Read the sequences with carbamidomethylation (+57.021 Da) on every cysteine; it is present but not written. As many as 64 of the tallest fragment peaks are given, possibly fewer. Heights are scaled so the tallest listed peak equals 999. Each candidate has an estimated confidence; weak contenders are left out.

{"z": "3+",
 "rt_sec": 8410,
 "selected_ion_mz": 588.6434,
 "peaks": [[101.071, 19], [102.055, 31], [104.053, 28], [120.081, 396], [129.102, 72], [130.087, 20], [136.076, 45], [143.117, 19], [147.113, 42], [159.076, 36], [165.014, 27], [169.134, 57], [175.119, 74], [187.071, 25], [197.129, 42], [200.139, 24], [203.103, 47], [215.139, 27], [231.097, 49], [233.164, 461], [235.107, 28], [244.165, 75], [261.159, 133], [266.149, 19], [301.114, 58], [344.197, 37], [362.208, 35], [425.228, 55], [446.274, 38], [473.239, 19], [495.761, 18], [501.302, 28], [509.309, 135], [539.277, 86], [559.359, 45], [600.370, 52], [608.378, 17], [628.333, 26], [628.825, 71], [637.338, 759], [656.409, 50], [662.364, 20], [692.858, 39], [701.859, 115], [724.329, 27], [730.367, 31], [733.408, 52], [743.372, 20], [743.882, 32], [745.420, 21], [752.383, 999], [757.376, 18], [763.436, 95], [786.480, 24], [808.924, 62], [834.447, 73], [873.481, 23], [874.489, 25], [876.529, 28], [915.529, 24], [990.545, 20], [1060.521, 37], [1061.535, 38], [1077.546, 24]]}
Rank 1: FITEPVSGAEMGTLRR (high, 99%)
Modifications: none
Formula: C76H126N22O24S
Calculated mass: 1762.9036 Da
Precursor mass error: +2.7 ppm
Bond coverage: 8 of 15
Source protein: Cingulin (CGN, Q9P2M7)
Precursor neutral mass: 1762.908 Da
Order not shown by the fragments: P5-V6, G8-E10, M11-R15
Labelled peaks:
752.383  y14^2
637.338  y12^2
233.164  a2
120.081  Imm-F
261.159  b2
701.859  y13^2
539.277  y10^2
175.119  y1
628.825  y12-17^2
808.924  y15^2
169.134  int. PV-28
733.408  y6
231.097  int. TE
203.103  int. TE-28
197.129  int. PV
692.858  y13-18^2
344.197  b3-18
1060.521  y10-17
159.076  int. GT
362.208  b3
102.055  Imm-E
104.053  Imm-M
215.139  int. IT
628.333  y12-18^2
1077.546  y10
743.372  y14-18^2
473.239  b4-18
495.761  y9^2

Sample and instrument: Sample: Homo sapiens. Frag. method: HCD.